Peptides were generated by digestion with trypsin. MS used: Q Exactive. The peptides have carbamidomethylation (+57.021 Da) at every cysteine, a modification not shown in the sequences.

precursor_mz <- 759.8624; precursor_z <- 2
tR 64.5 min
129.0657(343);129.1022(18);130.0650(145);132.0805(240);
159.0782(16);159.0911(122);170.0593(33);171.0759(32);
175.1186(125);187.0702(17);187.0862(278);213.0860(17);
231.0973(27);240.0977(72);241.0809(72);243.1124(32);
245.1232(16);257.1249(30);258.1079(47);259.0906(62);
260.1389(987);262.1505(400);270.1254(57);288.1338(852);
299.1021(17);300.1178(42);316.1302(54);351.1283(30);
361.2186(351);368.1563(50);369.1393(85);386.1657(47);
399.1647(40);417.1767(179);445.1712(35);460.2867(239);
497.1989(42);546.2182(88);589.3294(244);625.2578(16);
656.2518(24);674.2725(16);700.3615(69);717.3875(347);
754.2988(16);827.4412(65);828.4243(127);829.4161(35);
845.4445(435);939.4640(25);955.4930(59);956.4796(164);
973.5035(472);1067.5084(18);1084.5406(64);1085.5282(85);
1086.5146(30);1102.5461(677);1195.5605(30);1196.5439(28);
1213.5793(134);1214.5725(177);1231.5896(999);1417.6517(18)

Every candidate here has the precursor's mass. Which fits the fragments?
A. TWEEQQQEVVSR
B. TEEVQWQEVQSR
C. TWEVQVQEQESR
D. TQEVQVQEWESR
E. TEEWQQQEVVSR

The answer is A, TWEEQQQEVVSR. b and y ions matched to peaks: 14 for A, 4 for B, 7 for C, 3 for D and 12 for E.

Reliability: 99%
Peak annotations:
W immonium	159.09
y1+	175.12
EE-CO internal	231.10
EQ-H2O internal	240.10
EE-H2O internal	241.08
y2-NH3+	245.12
QQ internal	257.12
EQ internal	258.11
EE internal	259.09
a2+	260.14
y2+	262.15
b2-H2O+	270.13
b2+	288.13
WE internal	316.13
y3+	361.22
EQQ-H2O internal	368.16
EQQ internal	386.17
b3-H2O+	399.16
b3+	417.18
WEE internal	445.17
y4+	460.29
b4+	546.22
y5+	589.33
b5+	674.27
y6-NH3+	700.36
y6+	717.39
y7-H2O+	827.44
y7-NH3+	828.42
y7+	845.44
y8-H2O+	955.49
y8-NH3+	956.48
y8+	973.50
y9-H2O+	1084.54
y9-NH3+	1085.53
y9+	1102.55
y10-H2O+	1213.58
y10-NH3+	1214.57
y10+	1231.59